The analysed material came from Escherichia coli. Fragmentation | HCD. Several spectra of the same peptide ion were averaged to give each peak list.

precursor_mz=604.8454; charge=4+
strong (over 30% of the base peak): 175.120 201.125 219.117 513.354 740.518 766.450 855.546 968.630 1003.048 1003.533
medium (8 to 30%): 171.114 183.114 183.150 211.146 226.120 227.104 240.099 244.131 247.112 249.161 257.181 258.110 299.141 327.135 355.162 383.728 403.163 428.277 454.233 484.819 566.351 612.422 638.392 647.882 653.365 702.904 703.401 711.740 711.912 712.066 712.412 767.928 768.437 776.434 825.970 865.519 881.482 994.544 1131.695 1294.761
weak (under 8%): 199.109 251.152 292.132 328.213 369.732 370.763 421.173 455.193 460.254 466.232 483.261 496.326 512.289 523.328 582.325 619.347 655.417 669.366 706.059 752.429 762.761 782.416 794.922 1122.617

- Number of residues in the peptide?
  20 residues.

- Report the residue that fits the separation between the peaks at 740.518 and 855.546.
  The residue mass of aspartate (D) is 115.027, which matches the gap of 115.028.

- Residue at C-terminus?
  R = arginine.

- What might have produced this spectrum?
  LGIKPEQVEQYYIDKVPLKR (prob. 99%)

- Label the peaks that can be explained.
  513.354  y4
175.120  y1
855.546  y7
766.450  b7
1003.533  y16^2 M+1
1003.048  y16^2
740.518  y6
968.630  y8
612.422  y5
776.434  y12^2
647.882  y10^2
703.401  y11-NH3^2
566.351  y9^2
1131.695  y9
355.162  internal-PEQ
171.114  b2
865.519  b8
768.437  y19^3
712.412  y11^2 M+1
383.728  b7^2
711.912  y11^2
244.131  internal-DK
258.110  internal-EQ
638.392  b6
825.970  y13^2
702.904  y11-H2O^2
767.928  y12-NH3^2
484.819  y8^2
227.104  internal-PE
299.141  internal-YY-CO
240.099  internal-EQ-H2O
183.150  internal-PL-CO
1294.761  y10
327.135  internal-YY
211.146  internal-PL
403.163  internal-EQY-H2O
257.181  y4^2
881.482  y14-NH3^2
428.277  y7^2
454.233  internal-PEQV
370.763  y6^2
496.326  y4-NH3
199.109  internal-PE-CO
421.173  internal-EQY
1122.617  b10
483.261  internal-KPEQ
292.132  internal-QY
455.193  internal-QYY

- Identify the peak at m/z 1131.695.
  You are looking at y9 at m/z 1131.695, which corresponds to the last 9 residues (YIDKVPLKR), charge 1+.

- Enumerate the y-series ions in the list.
  y1, y4, y5, y6, y7, y8, y9, y10, y11, y12, y13, y16 and y19.

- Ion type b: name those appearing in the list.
  b2, b6, b7, b8 and b10.